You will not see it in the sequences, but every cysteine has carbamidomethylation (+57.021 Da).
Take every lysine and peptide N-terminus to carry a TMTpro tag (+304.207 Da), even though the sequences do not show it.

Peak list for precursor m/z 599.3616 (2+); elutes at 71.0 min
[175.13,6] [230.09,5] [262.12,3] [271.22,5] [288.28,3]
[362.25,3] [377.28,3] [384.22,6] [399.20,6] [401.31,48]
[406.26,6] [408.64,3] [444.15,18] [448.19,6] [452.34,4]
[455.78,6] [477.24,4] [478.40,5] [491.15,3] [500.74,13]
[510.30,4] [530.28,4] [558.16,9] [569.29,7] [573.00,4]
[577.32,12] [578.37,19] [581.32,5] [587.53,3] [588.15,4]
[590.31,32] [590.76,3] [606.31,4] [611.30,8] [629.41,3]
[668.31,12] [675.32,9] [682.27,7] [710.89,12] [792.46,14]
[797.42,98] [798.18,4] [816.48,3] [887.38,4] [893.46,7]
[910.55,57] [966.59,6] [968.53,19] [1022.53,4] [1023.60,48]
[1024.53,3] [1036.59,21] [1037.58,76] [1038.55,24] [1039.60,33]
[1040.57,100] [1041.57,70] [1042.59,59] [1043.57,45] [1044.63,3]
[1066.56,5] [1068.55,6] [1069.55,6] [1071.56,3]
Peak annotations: 175.13 [y(1) +R] | 288.28 [y(2) +I] | 401.31 [y(3) +L] | 530.28 [y(4) +E] | 629.41 [y(5) +V] | 792.46 [y(6) +Y] | 406.26 [b(1) +T] | 569.29 [b(2) +Y] | 668.31 [b(3) +V] | 797.42 [b(4) +E] | 910.55 [b(5) +L] | 1023.60 [b(6) +I] | 271.22 [y(2)-NH3] | 384.22 [y(3)-NH3] | 611.30 [y(5)-H2O] | 590.31 [p-H2O²⁺] | 1024.53 [b(6) M+1]
Candidate: TYVELIR
Certainty: 99%
PTMs: only the fixed ones
Calculated mass: 1196.7090 Da
Mass error: -0.3 ppm
Intensity explained: 35%
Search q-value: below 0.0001
Residues whose order the peaks leave open: none

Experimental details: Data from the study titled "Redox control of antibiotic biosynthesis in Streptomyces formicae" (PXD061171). Taxonomy: Streptomyces formicae. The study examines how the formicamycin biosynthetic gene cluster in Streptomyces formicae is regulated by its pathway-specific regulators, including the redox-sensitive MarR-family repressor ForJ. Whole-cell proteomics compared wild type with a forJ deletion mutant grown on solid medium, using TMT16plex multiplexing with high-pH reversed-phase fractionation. Experimental condition: material: whole-cell biomass; medium: SFM agar; time: 5 days growth. Digested with trypsin. Instrument = Orbitrap Eclipse; fragmentation = CID. Fragment m/z values are accurate only to about 0.5.